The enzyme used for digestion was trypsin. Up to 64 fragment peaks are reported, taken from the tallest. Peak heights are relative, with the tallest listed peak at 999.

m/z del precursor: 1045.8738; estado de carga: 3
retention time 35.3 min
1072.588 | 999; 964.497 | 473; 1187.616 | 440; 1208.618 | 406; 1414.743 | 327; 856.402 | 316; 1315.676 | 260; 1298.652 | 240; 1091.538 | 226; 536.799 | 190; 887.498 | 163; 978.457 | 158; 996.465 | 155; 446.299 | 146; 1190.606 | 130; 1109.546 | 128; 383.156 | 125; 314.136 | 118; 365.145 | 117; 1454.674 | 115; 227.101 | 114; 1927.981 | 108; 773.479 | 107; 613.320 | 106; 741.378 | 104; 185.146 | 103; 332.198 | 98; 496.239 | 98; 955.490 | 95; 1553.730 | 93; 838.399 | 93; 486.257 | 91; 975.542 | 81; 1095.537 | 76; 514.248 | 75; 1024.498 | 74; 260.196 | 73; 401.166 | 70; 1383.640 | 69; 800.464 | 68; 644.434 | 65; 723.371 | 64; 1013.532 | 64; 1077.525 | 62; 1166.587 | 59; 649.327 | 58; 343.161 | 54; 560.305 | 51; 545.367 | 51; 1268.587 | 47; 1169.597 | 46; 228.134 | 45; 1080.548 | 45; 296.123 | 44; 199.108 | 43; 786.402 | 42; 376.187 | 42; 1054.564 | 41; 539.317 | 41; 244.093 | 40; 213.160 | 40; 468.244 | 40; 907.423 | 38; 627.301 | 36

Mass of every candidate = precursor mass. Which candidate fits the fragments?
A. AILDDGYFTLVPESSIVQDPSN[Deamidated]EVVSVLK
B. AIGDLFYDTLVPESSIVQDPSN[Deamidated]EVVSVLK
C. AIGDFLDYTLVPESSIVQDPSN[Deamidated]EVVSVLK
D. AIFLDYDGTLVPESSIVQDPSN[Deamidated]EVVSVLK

AIFLDYDGTLVPESSIVQDPSN[Deamidated]EVVSVLK, option D. Matched b and y ion counts: 16 for A, 16 for B, 16 for C and 20 for D.

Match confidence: 0.95
Fragment ions: 260.196: y2, 446.299: y4, 545.367: y5, 644.434: y6, 773.479: y7, 975.542: y9, 1072.588: y10, 536.799: y10++, 1187.616: y11, 1315.676: y12, 1414.743: y13, 1927.981: y18, 964.497: y18++, 332.198: b3, 560.305: b5, 723.371: b6, 838.399: b7, 996.465: b9, 1109.546: b10, 1208.618: b11, 1169.597: y11-H2O, 1298.652: y12-NH3, 649.327: y12-H2O++, 955.490: y18-H2O++, 978.457: b9-H2O, 1091.538: b10-H2O, 1190.606: b11-H2O, 199.108: internal-PE-CO, 213.160: internal-LV, 227.101: internal-PE, 228.134: internal-VQ, 244.093: internal-QD, 296.123: internal-PES-H2O, 314.136: internal-PES, 343.161: internal-VQD, 376.187: internal-FLD, 401.166: internal-PESS, 514.248: internal-PESSI, 613.320: internal-PESSIV, 627.301: internal-PSN[Deamidated]EVV